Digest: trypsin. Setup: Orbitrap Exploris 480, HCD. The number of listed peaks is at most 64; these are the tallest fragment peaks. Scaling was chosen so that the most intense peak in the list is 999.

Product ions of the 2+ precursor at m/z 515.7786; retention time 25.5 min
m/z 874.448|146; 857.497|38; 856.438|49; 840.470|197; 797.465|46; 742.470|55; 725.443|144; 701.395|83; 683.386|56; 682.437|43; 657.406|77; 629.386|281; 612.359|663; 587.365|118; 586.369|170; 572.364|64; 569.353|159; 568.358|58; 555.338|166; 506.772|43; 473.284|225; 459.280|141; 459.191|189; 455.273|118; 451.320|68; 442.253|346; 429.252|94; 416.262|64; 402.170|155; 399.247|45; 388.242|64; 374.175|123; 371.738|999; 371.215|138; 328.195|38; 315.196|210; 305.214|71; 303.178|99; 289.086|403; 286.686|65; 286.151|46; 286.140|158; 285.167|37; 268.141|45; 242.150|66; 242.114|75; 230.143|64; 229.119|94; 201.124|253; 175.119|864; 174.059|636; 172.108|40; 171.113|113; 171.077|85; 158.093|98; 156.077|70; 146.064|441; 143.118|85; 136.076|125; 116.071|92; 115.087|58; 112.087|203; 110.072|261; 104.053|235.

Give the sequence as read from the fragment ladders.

With a charge of 2+, the precursor at m/z 515.7786 amounts to 1029.543 Da as a neutral molecule.

The y series is read from the C-terminus and starts from water plus a proton (19.018):
y1 175.119: +156.101 = R
y3 388.242: +213.123 = perhaps G + R, or N + V (order unknown)
y4 459.280: +71.038 = A
y5 572.364: +113.084 = L/I
y6 629.386: +57.022 = G
y7 742.470: +113.084 = L/I
y8 857.497: +115.027 = D
Subtracting the last y ion from MH+: 173.05 = M with the terminal +42.01

b ions in order from the N-terminus, measured from a proton (1.007):
b1 174.059: +173.052 = M with the terminal +42.01
b2 289.086: +115.027 = D
b3 402.170: +113.084 = L/I
b4 459.191: +57.021 = G
b? 856.438: +397.247 = unidentified residues
Mass difference, last b ion to MH+ minus H2O: 156.10 = R

Together the steps give [Acetyl]-MDLGLA<213.123>R, with each open stretch written as its mass. L is written for L/I.

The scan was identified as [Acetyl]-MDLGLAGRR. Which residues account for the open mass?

- GR: calculated 213.123, observed 213.123
Total: 1029.539 Da calculated, 1029.543 Da from the precursor.

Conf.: 99%
Peaks accounted for:
175.119,y1
388.242,y3
459.280,y4
230.143,y4^2
572.364,y5
286.686,y5^2
629.386,y6
315.196,y6^2
742.470,y7
371.738,y7^2
857.497,y8
429.252,y8^2
174.059,b1
289.086,b2
402.170,b3
459.191,b4
856.438,b8
158.093,y1-NH3
371.215,y3-NH3
442.253,y4-NH3
555.338,y5-NH3
612.359,y6-NH3
725.443,y7-NH3
840.470,y8-NH3
146.064,a1
374.175,a3
506.772,p-H2O^2
143.118,int LG-CO
171.113,int LG
201.124,int DL-CO
229.119,int DL
242.150,int GLA
285.167,int AGR
286.140,int DLG
104.053,imm M
112.087,imm R-NH3